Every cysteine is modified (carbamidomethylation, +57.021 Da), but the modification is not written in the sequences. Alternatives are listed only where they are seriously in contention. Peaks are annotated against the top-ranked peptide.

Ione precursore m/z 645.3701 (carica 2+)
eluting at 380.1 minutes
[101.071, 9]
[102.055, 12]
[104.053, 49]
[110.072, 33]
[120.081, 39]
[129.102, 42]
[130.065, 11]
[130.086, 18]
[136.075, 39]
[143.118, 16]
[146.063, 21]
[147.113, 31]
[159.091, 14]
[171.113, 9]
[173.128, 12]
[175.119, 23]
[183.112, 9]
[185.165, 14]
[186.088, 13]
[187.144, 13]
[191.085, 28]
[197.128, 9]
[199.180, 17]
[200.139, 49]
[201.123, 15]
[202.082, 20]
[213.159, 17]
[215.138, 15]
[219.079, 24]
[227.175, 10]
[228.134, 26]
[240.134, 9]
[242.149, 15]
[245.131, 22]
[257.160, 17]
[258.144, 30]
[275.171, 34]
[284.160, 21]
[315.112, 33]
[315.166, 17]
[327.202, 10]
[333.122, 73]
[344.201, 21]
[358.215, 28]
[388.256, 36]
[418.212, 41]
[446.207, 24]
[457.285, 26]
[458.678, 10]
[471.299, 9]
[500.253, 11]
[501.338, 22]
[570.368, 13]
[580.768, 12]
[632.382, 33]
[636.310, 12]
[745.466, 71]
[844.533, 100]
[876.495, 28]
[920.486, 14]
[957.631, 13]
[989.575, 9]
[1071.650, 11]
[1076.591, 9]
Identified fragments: y1 (147.113) | y2 (275.171) | y3 (388.256) | y4 (501.338) | y5 (632.382) | y6 (745.466) | y7 (844.533) | y9 (1071.650) | b2 (219.079) | b3 (333.122) | b4 (446.207) | y1-18 (129.102) | y1-17 (130.086) | y2-18 (257.160) | y2-17 (258.144) | b3-18 (315.112) | a2 (191.085) | a4 (418.212) | int(IV-28) (185.165) | int(LI-28) (199.180) | int(NI-28) (200.139) | int(SN) (202.082) | int(IV) (213.159) | int(LI) (227.175) | int(NI) (228.134) | int(IQ) (242.149) | int(LM) (245.131) | int(SNI) (315.166) | int(NIV) (327.202) | int(VLM) (344.201) | int(LML) (358.215) | int(IVLM) (457.285) | int(LMLI) (471.299) | Imm-Q (101.071) | Imm-M (104.053)
Call: MSNIVLMLIQK
Posterior probability: 99%
Monoisotopic mass: 1288.7247 Da | Precursor error: +0.7 ppm | Organism: Homo sapiens | Neutral mass: 1288.726 Da

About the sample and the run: The sample was taken from Homo sapiens. Peptides were fragmented with HCD.